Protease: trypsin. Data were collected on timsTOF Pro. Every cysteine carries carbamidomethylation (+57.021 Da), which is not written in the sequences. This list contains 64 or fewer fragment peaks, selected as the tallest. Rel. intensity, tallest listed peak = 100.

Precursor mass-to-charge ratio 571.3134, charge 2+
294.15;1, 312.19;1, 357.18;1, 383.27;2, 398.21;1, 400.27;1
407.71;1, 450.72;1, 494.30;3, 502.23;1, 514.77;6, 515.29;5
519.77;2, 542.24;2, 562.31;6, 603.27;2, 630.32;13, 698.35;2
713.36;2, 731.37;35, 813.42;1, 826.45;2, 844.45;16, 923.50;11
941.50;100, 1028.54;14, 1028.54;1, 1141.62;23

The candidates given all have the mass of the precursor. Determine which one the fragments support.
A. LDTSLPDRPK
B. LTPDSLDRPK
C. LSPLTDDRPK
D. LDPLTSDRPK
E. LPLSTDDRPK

C, which is LSPLTDDRPK.

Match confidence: high, 99%
Peak identities:
- y(3) +RPK, 400.27
- y(4) +D, 515.29
- y(5) +D, 630.32
- y(6) +T, 731.37
- y(7) +L, 844.45
- y(8) +P, 941.50
- y(9) +S, 1028.54
- y(9)++, 514.77
- y(6)-H2O, 713.36
- y(8)-H2O, 923.50
- b(5)-H2O, 494.30
- precursor-H2O++, 562.31
- precursor, 1141.62
- internal-PLTDD, 542.24
- internal-PLTDDR, 698.35